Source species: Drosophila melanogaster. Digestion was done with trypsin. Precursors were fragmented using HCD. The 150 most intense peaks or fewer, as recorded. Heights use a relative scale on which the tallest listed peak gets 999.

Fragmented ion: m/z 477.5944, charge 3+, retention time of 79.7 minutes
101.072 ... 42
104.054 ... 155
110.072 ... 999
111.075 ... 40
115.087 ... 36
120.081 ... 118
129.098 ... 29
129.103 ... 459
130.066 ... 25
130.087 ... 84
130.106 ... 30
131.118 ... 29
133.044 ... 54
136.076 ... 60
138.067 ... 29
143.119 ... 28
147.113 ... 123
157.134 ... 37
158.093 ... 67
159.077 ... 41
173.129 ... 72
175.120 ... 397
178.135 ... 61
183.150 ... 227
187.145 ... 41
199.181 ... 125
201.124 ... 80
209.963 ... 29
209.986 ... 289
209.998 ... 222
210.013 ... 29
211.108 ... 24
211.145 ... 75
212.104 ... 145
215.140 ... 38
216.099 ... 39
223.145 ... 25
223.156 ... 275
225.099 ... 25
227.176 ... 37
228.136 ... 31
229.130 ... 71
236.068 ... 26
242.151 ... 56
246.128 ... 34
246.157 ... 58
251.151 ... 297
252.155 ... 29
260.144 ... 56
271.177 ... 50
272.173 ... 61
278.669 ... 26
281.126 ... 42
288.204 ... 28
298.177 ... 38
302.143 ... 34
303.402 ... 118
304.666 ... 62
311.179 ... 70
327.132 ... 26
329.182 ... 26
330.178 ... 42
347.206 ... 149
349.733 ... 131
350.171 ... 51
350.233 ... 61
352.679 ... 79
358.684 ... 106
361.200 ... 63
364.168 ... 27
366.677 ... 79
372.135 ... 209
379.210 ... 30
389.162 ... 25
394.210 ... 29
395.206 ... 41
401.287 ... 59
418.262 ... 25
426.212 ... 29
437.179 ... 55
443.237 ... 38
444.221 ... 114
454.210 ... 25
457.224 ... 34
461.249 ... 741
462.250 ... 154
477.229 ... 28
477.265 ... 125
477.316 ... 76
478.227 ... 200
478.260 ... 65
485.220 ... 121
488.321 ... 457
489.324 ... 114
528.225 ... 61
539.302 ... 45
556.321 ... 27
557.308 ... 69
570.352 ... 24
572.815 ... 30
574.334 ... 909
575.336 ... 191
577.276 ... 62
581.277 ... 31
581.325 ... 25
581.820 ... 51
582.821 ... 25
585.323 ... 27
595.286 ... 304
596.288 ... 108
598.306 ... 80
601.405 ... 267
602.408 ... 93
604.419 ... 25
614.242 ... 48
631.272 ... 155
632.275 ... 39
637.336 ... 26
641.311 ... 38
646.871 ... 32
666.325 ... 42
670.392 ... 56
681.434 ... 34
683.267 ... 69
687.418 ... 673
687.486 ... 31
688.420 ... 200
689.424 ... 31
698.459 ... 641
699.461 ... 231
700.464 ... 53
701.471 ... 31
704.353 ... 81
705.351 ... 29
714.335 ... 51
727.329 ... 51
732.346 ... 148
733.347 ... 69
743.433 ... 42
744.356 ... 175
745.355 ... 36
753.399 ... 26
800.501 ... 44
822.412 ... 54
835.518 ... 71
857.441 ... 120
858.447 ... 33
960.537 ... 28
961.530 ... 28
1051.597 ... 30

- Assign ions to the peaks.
  574.334 [y5]; 461.249 [y4]; 687.418 [y6]; 175.120 [y1]; 372.135 [internal PNC(+57.02)]; 688.420 [y6 isotope]; 575.336 [y5 isotope]; 744.356 [b6]; 631.272 [b5]; 104.054 [immonium M]; 462.250 [y4 isotope]; 347.206 [y3]; 485.220 [internal PNC(+57.02)I]; 857.441 [b7]; 444.221 [y4-NH3]; 598.306 [internal PNC(+57.02)IL]; 229.130 [y2-NH3]; 557.308 [y5-NH3]; 158.093 [y1-NH3]; 246.157 [y2]; 260.144 [b2]; 670.392 [y6-NH3]; 133.044 [immonium C(cam)]; 727.329 [b6-NH3]; 614.242 [b5-NH3]; 800.501 [y7]; 330.178 [y3-NH3]; 632.275 [b5 isotope]; 443.237 [y4-H2O]; 745.355 [b6 isotope]; 858.447 [b7 isotope]; 689.424 [y6 2nd isotope]; 960.537 [y8]; 556.321 [y5-H2O]; 364.168 [b6-NH3^2+]; 329.182 [internal INT]; 454.210 [b4-NH3]

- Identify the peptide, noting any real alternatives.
  MKPNC(+57.02)ILINTAR (98%)
Further peaks fit a co-eluting peptide: HLQTDHPLSIIR [z=3] - 251.151 [b2]; 288.204 [y2]; 379.210 [b3]; 401.287 [y3]; 488.321 [y4]; 595.286 [b5]; 601.405 [y5]; 698.459 [y6]; 732.346 [b6]; 835.518 [y7]; 1051.597 [y9]